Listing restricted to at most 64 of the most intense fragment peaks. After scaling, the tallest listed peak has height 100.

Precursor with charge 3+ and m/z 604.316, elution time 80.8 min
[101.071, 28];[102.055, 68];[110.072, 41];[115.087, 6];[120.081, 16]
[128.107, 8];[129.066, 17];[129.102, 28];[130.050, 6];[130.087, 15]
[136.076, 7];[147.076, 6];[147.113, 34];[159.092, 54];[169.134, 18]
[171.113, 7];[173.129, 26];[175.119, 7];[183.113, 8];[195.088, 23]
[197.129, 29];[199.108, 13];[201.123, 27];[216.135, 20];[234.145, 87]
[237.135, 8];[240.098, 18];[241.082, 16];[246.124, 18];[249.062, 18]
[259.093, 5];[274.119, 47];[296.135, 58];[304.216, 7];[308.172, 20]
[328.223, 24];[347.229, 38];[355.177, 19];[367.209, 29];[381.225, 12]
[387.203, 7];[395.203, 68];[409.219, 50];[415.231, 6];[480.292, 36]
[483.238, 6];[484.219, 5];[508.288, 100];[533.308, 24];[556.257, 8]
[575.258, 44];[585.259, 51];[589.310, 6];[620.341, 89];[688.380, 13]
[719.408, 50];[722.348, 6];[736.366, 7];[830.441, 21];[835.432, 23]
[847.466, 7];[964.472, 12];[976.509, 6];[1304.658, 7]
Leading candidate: VTGHIPTEEQVSWLSK
Reliability: 99%
Mods: none
Chemical formula: C81H127N21O26
Monoisotopic mass: 1809.9261 Da
Matched intensity: 77%
Backbone bonds with an ion: 11 of 15
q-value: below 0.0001
Protein match: Citrate synthase, mitochondrial (CS, O75390)
Residues: 124-139
Taxon: Homo sapiens
Observed mass: 1809.926 Da
Specificity: one end was not made by the enzyme
Order taken from the database: V1-T2, G3-H4, P6-E8
Ions assigned:
m/z 508.288: b5
m/z 620.341: y5
m/z 234.145: y2
m/z 395.203: b4
m/z 102.055: imm. E
m/z 296.135: TGH internal
m/z 159.092: imm. W
m/z 409.219: TGHI internal
m/z 719.408: y6
m/z 274.119: SW internal
m/z 110.072: imm. H
m/z 347.229: y3
m/z 480.292: a5
m/z 147.113: y1
m/z 367.209: a4
m/z 129.102: y1-H2O
m/z 101.071: imm. Q
m/z 201.123: b2
m/z 173.129: a2
m/z 533.308: y4
m/z 835.432: b8
m/z 195.088: GH internal
m/z 830.441: y7-NH3
m/z 308.172: GHI internal
m/z 216.135: y2-H2O
m/z 246.124: SW-CO internal
m/z 241.082: EE-H2O internal
m/z 130.087: y1-NH3
m/z 199.108: PT internal
m/z 688.380: b7-H2O
m/z 964.472: b9
m/z 183.113: b2-H2O
m/z 171.113: PT-CO internal
m/z 387.203: SWL internal
m/z 847.466: y7
m/z 976.509: y8
m/z 415.231: y7-H2O^2
m/z 259.093: EE internal

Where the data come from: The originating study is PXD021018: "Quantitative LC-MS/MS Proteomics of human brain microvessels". Material from Homo sapiens was analysed. Sample conditions: material: brain microvessels; extract: tryptic peptides (FASP). Digested with trypsin. Fragment spectra were generated by HCD and measured on Q Exactive HF.